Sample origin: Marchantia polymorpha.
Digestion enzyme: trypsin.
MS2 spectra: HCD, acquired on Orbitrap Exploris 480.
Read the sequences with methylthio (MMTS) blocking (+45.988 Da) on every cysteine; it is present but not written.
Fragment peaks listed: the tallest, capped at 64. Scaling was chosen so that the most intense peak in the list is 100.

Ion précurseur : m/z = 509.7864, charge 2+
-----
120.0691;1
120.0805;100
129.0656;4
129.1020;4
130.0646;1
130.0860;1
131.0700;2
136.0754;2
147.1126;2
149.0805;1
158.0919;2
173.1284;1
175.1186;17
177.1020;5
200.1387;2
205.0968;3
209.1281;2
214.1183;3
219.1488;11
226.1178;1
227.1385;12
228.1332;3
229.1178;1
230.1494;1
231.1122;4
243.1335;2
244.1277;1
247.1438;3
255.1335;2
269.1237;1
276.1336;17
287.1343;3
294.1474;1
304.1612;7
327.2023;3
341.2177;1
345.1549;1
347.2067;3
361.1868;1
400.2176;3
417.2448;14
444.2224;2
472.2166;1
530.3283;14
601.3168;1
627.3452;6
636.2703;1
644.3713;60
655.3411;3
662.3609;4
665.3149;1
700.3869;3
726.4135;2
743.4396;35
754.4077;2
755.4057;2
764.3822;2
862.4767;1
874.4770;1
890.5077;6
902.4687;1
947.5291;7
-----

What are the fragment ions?
120.0805: imm F
129.0656: b(2)
158.0919: y(1)-17
175.1186: y(1)
177.1020: int GF-28
200.1387: int NL-28
205.0968: int GF
214.1183: int VN
219.1488: int FV-28
228.1332: int NL
243.1335: int IE
247.1438: int FV
276.1336: b(3)
287.1343: y(2)-17
304.1612: y(2)
327.2023: int VNL
341.2177: int NLI
361.1868: int FVN
400.2176: y(3)-17
417.2448: y(3)
472.2166: b(5)-17
530.3283: y(4)
627.3452: y(5)-17
644.3713: y(5)
726.4135: y(6)-17
743.4396: y(6)
890.5077: y(7)
947.5291: y(8)

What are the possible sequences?
AGFVNLIER (firm, 99%)

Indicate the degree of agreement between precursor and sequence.
The m/z calculates to 509.7876, so the error is -2.4 ppm.